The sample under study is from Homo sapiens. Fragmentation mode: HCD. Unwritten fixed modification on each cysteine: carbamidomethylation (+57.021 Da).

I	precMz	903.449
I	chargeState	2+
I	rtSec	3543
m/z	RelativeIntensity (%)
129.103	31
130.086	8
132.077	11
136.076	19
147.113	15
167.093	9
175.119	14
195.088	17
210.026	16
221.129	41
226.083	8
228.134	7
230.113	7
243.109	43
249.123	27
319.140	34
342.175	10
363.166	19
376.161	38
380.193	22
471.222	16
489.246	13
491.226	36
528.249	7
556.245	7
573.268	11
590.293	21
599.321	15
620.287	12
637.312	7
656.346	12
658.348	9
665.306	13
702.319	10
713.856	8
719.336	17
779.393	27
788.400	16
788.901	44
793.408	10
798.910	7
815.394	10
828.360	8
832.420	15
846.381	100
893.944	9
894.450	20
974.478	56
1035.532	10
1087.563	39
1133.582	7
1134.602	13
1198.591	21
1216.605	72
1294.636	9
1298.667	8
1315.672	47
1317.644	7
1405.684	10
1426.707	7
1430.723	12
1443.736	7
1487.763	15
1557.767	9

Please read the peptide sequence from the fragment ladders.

The neutral mass calculated from the precursor m/z 903.449 and charge 2+ is 1804.883 Da.

The y ladder begins at 19.018 (water plus a proton) and is read from the C-terminus:
y2 319.140: +300.122 = a gap consistent with H + Y, or N + W
y3 376.161: +57.021 = G
y4 489.246: +113.085 = L/I
y5 620.287: +131.041 = M
y7 846.381: +226.094 = a gap consistent with E + P
y8 974.478: +128.097 = K
y9 1087.563: +113.085 = L/I
y10 1216.605: +129.042 = E
y11 1315.672: +99.067 = V
y12 1443.736: +128.064 = Q
y13 1557.767: +114.031 = N
From the final y ion to the whole peptide (MH+): 248.12 = a gap consistent with F + T

With a proton (1.007) as the starting point, the b ladder from the N-terminus reads:
b2 249.123: +248.116 = a gap consistent with F + T
b3 363.166: +114.043 = N
b4 491.226: +128.060 = Q
b5 590.293: +99.067 = V
b6 719.336: +129.043 = E
b7 832.420: +113.084 = L/I
b? 1317.644: +485.224 = a stretch of undetermined residues
b? 1430.723: +113.079 = L/I
b? 1487.763: +57.040 = G
How far from the last b ion to MH+ minus water? 300.12 = a gap consistent with H + Y, or N + W

These singly charged ions give only part of the sequence: {248.116}NQVELK{226.094}MLG{300.122}. Read L as L or I.

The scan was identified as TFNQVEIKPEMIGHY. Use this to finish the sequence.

- TF: calculated 248.116, observed 248.116
- PE: calculated 226.095, observed 226.094
- HY: calculated 300.122, observed 300.122
Its calculated mass is 1804.882 Da, and the precursor gives 1804.883.

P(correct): 99%
Marked peaks:
m/z 319.14: y2
m/z 376.16: y3
m/z 489.25: y4
m/z 620.29: y5
m/z 846.38: y7
m/z 974.48: y8
m/z 1087.56: y9
m/z 1216.61: y10
m/z 1315.67: y11
m/z 1443.74: y12
m/z 1557.77: y13
m/z 779.39: y13^2+
m/z 249.12: b2
m/z 363.17: b3
m/z 491.23: b4
m/z 590.29: b5
m/z 719.34: b6
m/z 832.42: b7
m/z 1317.64: b11
m/z 1430.72: b12
m/z 1487.76: b13
m/z 1198.59: y10-H2O
m/z 1426.71: y12-NH3
m/z 713.86: y12-NH3^2+
m/z 573.27: b5-NH3
m/z 815.39: b7-NH3
m/z 221.13: a2
m/z 894.45: p-H2O^2+
m/z 167.09: internal GH-CO
m/z 195.09: internal GH
m/z 228.13: internal QV
m/z 243.11: internal NQ
m/z 342.18: internal NQV
m/z 471.22: internal NQVE
m/z 528.25: internal PEMIG
m/z 665.31: internal PEMIGH
m/z 136.08: imm(Y)